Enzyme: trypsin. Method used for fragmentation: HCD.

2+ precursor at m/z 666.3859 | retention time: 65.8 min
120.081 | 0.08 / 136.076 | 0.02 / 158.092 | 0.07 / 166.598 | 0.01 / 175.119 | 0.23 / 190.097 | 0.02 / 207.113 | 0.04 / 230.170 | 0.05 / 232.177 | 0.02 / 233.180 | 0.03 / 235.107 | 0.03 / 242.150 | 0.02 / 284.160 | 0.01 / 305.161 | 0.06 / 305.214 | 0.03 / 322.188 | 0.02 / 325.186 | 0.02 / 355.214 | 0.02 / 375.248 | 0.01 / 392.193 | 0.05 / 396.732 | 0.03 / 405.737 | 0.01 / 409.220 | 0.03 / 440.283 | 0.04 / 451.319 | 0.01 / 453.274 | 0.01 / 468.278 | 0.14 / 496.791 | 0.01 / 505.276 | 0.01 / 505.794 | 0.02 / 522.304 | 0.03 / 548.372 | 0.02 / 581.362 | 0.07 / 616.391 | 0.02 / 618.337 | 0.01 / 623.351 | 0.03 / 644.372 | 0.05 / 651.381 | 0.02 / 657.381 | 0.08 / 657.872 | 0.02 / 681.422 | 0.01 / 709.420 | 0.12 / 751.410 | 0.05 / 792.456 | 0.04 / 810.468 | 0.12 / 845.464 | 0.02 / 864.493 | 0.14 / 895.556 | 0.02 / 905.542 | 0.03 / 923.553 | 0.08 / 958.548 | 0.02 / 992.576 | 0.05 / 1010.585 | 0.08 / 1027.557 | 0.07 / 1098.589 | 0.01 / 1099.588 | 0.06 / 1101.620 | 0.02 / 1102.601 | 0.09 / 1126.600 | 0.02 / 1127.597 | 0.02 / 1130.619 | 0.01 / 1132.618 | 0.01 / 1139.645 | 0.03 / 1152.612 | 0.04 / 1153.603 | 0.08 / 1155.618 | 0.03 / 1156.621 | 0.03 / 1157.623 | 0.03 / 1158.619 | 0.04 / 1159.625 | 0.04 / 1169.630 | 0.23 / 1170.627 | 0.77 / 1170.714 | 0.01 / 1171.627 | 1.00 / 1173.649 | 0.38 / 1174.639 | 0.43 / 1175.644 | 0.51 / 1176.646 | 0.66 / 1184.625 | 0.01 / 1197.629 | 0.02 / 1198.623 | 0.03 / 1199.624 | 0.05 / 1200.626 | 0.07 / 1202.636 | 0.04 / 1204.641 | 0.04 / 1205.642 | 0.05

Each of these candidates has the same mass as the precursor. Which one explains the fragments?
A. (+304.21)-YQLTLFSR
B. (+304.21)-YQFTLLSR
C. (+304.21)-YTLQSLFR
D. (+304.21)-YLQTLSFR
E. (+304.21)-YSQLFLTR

Answer: D
Ion matches (b and y): 9 for A, 3 for B, 7 for C, 13 for D and 3 for E.

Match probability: 99%
Peak identities: {"immonium F": 120.081, "immonium Y": 136.076, "y1-NH3+": 158.092, "y1+": 175.119, "y2-NH3+": 305.161, "cleaved tag": 305.214, "y2+": 322.188, "y3-NH3+": 392.193, "y3+": 409.220, "a1+": 440.283, "b1+": 468.278, "y4-NH3+": 505.276, "y4+": 522.304, "b2+": 581.362, "y5+": 623.351, "p-H2O++": 657.381, "p-NH3++": 657.872, "a3+": 681.422, "b3+": 709.420, "y6+": 751.410, "b4-H2O+": 792.456, "b4+": 810.468, "y7+": 864.493, "a5+": 895.556, "b5-H2O+": 905.542, "b5+": 923.553, "b6-H2O+": 992.576, "b6+": 1010.585, "b7-H2O+": 1139.645}